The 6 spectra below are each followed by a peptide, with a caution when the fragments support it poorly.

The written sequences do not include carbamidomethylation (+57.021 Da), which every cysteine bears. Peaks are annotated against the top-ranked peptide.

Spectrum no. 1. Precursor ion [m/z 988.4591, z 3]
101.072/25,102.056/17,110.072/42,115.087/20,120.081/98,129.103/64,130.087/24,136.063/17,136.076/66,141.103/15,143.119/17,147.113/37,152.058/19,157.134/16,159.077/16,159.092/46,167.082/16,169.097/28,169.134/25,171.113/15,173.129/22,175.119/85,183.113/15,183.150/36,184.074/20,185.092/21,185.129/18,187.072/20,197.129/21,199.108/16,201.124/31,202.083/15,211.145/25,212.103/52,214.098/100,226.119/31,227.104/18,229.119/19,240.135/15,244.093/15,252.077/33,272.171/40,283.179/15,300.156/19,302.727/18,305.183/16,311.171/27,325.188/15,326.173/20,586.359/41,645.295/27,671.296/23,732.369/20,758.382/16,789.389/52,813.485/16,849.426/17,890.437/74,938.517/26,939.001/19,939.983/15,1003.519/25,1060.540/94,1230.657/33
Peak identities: 102.056: imm. E | 120.081: imm. F | 136.076: imm. Y | 159.092: imm. W | 175.119: y1 | 300.156: int(GEL) | 671.296: b6-H3PO4 | 732.369: y6 | 789.389: y7 | 890.437: y8 | 1003.519: y9 | 1060.540: y10 | 1230.657: y12
Top hit: WGDSRS[+79.9663]PAFGELDAYGIGLTGSNELNR with an M+1 precursor
Chance of being right: 65%
Competing matches: WGDS[+79.9663]RSPAFGELDAYGIGLTGSNELNR with an M+1 precursor (confidence 20%)
Localization is not certain.

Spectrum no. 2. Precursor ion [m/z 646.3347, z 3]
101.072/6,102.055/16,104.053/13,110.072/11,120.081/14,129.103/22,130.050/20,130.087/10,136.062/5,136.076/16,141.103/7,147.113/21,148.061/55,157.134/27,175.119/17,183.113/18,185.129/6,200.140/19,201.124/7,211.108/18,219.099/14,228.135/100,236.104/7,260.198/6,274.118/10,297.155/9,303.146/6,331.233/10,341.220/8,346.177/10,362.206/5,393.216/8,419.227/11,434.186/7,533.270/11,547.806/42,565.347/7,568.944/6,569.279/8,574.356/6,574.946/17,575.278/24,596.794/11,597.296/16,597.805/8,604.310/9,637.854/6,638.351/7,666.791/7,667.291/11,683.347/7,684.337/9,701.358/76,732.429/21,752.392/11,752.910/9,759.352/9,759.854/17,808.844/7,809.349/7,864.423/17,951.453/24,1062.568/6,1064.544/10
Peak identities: 110.072: imm. H | 175.119: y1
Top hit: SSDSVASIRDSGPLPHRR
Chance of being right: 25%
Competing matches: SARPLPAT[+79.9663]PEAEAPPVPR with an M+1 precursor (confidence 10%)

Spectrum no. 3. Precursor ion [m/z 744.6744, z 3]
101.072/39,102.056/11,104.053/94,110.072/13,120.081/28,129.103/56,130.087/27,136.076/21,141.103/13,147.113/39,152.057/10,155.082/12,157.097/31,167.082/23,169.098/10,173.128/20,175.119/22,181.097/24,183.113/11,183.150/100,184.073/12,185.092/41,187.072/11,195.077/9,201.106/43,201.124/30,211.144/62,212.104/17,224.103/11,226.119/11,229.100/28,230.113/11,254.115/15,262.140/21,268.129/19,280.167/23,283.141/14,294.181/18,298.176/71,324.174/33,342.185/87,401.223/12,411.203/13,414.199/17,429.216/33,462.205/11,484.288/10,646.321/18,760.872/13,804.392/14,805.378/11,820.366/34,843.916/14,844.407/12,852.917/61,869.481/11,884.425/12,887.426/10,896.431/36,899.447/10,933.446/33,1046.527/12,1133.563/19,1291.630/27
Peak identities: 101.072: imm. Q | 104.053: imm. M | 129.103: y1-H2O | 130.087: y1-NH3 | 147.113: y1 | 157.097: int(SP-CO) | 167.082: int(SP-H2O) | 173.128: int(LS-CO) | 183.113: int(LS-H2O) | 183.150: int(PL-CO) | 185.092: int(SP) | 201.106: a2 | 201.124: int(LS) | 211.144: int(PL) | 212.104: int(TQ-H2O) | 229.100: b2 | 230.113: int(TQ) | 262.140: y2 | 280.167: int(PLS-H2O) | 298.176: int(PLS) | 324.174: b3-H2O | 342.185: b3 | 401.223: a4 | 411.203: b4-H2O | 414.199: int(PSTQ) | 429.216: b4 | 462.205: y4-H3PO4 | 646.321: y12-H3PO4^2+ | 760.872: y14-H3PO4^2+ | 804.392: y15-H3PO4^2+ | 820.366: y7-H3PO4 | 852.917: y16-H3PO4^2+ | 896.431: y17-H3PO4^2+ | 933.446: y8-H3PO4 | 1046.527: y9-H3PO4 | 1133.563: y10-H3PO4 | 1291.630: y12-H3PO4
Top hit: MPLSPSTQGTSIISRDS[+79.9663]MDK with an M+1 precursor
Chance of being right: 75%
Competing matches: MPLSPSTQGTSIIS[+79.9663]RDSMDK with an M+1 precursor (confidence 20%)
Localization is not certain.

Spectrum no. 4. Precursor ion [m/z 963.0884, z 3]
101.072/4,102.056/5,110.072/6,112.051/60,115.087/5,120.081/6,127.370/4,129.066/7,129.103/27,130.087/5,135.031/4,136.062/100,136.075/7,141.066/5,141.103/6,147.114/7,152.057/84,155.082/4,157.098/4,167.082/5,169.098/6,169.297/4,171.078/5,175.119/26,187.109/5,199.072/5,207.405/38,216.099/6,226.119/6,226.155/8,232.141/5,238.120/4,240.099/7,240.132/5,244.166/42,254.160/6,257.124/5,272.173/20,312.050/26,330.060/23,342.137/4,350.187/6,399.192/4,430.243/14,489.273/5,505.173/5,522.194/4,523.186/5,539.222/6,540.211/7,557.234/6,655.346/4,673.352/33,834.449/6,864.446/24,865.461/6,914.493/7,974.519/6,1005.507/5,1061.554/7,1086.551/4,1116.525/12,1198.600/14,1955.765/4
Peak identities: 110.072: imm. H | 129.103: y1-H2O | 130.087: y1-NH3 | 136.075: imm. Y | 141.066: b2-H2O | 147.114: y1 | 226.155: y2-H2O | 244.166: y2 | 342.137: b4-H2O | 489.273: y5 | 557.234: b6-H3PO4 | 655.346: y7-H2O | 673.352: y7 | 974.519: y10 | 1061.554: y11 | 1116.525: y22^2+ | 1198.600: y12
Top hit: SASNNT[+79.9663]PGNNYSSSNIHSSTLPSSSAPK with an M+1 precursor
Chance of being right: 40%
Competing matches: S[+79.9663]ASNNTPGNNYSSSNIHSSTLPSSSAPK with an M+1 precursor (confidence 40%); SAS[+79.9663]NNTPGNNYSSSNIHSSTLPSSSAPK with an M+1 precursor (confidence 5%)
Localization is not certain.

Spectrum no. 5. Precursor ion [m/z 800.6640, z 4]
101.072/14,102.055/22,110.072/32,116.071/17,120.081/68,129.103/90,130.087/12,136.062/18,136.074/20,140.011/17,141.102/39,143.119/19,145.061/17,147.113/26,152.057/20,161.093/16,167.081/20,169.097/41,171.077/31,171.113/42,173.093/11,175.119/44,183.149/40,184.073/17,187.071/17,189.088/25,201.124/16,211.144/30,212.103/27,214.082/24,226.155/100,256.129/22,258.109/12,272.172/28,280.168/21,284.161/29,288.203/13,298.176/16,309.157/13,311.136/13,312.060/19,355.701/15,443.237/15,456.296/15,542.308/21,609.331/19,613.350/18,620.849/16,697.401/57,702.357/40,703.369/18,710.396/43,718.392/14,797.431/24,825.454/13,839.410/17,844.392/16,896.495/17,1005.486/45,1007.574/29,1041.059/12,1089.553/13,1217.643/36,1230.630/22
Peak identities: 101.072: imm. Q | 110.072: imm. H | 161.093: a2 | 171.077: b2-H2O | 175.119: y1 | 189.088: b2 | 256.129: int(PAS) | 284.161: b3-H2O | 609.331: y12^2+ | 697.401: y7 | 825.454: y8 | 896.495: y9 | 1041.059: y20^2+ | 1217.643: y12
Top hit: STLPASAPKPS[+79.9663]PPIVDLTQPSHAQPGPAISR with an M+2 precursor
Chance of being right: 45%
Competing matches: STLPAS[+79.9663]APKPSPPIVDLTQPSHAQPGPAISR with an M+2 precursor (confidence 10%)
Localization is not certain.

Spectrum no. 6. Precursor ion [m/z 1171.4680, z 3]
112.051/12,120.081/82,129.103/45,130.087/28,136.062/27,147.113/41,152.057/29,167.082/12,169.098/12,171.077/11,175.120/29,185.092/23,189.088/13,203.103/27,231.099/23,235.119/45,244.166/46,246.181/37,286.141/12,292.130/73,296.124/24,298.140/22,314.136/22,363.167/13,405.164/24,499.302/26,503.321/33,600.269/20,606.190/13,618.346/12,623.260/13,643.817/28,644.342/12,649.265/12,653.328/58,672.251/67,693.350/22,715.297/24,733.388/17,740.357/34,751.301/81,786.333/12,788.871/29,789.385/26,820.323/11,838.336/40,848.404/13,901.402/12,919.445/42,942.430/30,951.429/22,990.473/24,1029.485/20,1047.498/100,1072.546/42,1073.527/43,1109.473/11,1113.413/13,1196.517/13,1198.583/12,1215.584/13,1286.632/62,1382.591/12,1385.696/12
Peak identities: 129.103: y1-H2O | 130.087: y1-NH3 | 147.113: y1 | 203.103: a2 | 231.099: b2 | 246.181: y2 | 286.141: int(GDL) | 405.164: int(STTD) | 503.321: y4 | 618.346: y5 | 643.817: y13-H3PO4^2+ | 672.251: b13-H3PO4^2+ | 693.350: y14-H3PO4^2+ | 848.404: y7 | 919.445: y8 | 990.473: y9 | 1029.485: y10-H2O | 1047.498: y10 | 1073.527: y22-H3PO4^2+ | 1215.584: y12-H3PO4 | 1286.632: y13-H3PO4 | 1385.696: y14-H3PO4
Top hit: TEPHS[+79.9663]GNVS[+79.9663]EAGDLASTTDVAS[+79.9663]VGAADDDKEVK
Chance of being right: 70%
Competing matches: T[+79.9663]EPHSGNVS[+79.9663]EAGDLASTTDVAS[+79.9663]VGAADDDKEVK (confidence 5%)
Localization is not certain.

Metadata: The sample is from Neurospora crassa. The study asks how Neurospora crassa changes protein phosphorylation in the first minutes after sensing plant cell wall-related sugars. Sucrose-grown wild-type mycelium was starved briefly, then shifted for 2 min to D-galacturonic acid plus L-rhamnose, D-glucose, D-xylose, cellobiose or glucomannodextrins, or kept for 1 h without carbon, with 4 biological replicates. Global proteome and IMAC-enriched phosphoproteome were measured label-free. The digestion used trypsin. The measurements were made on Q Exactive.